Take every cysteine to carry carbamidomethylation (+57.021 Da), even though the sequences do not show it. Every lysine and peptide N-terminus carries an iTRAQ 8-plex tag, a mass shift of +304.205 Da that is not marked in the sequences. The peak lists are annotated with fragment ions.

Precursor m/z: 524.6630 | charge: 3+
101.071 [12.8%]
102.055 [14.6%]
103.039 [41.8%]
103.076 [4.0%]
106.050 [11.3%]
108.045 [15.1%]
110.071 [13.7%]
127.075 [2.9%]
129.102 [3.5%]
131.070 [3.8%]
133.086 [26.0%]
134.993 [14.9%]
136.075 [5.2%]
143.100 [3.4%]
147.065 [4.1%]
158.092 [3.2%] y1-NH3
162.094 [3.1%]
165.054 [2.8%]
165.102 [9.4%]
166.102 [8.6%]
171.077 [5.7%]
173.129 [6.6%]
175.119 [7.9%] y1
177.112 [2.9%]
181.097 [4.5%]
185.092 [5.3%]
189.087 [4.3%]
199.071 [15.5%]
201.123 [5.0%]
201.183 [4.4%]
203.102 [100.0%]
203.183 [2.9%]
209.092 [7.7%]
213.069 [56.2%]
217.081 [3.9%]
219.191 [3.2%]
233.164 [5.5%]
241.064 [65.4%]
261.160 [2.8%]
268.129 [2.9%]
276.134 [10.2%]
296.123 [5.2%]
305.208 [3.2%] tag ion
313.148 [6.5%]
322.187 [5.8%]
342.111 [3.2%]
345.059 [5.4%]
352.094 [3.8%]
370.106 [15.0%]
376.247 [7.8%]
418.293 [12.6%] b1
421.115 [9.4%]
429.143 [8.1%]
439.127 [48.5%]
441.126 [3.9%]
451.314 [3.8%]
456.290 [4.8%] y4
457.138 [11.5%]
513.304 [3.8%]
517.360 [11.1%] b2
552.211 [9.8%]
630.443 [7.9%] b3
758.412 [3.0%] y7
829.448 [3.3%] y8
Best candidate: LVLIASNTPALR, 0.90
Chemical formula: C64[13C]7H126N19[15N]O19; Theoretical neutral mass: 1570.9713 Da; Intensity explained: 8%; Bonds covered: 7 of 11; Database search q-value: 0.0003

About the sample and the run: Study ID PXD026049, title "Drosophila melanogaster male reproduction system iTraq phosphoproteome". Taxonomy: Drosophila melanogaster. Experimental condition: material: male reproductive system (testis, accessory gland, ejaculatory duct, ejaculatory bulb); extract: TiO2 phosphopeptide enrichment; mixed conditions: Wolbachia wMel-infected and uninfected males, 3 replicates each. Proteins were subjected to digestion with trypsin. For these measurements the instrument was Q Exactive HF and fragmentation was done by HCD.